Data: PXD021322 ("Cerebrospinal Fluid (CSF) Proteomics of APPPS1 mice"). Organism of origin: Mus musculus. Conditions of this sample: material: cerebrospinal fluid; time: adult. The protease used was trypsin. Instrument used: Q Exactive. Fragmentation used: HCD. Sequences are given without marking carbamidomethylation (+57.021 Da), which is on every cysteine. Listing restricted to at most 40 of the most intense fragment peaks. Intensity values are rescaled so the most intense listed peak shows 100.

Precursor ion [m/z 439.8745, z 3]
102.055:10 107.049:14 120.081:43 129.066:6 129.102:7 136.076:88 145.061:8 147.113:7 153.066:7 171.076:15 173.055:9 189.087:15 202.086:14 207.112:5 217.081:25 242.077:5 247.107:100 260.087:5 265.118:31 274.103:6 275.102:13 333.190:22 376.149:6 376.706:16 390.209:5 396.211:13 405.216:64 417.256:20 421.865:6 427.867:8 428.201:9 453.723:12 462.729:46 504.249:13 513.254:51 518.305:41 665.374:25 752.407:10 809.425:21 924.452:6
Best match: EYTDGSFTNRK
Conf.: high
Modified residues: none
Monoisotopic mass: 1316.5997 Da
Error: +1.5 ppm
Share of listed intensity explained: 77%
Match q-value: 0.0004
Source protein: Ceruloplasmin (Cp, Q61147)
Residues: 426-436
Organism: Mus musculus
Precursor neutral mass: 1316.602 Da
Peak annotations: {"imm Y": 136.08, "y7 2+": 405.22, "y9 2+": 513.25, "y8 2+": 462.73, "imm F": 120.08, "y4": 518.31, "a2": 265.12, "y5": 665.37, "internal TD": 217.08, "y5 2+": 333.19, "y7": 809.43, "y3": 417.26, "y6 2+": 376.71, "internal TD-CO": 189.09, "y7-H2O 2+": 396.21, "b2-H2O": 275.10, "y9-H2O 2+": 504.25, "y8-H2O 2+": 453.72, "y6": 752.41, "a1": 102.06, "internal DG": 173.06, "internal GS": 145.06, "y1": 147.11, "y1-H2O": 129.10, "b3-H2O": 376.15, "internal TDG": 274.10, "y8": 924.45, "internal DGS": 260.09, "internal DGS-H2O": 242.08}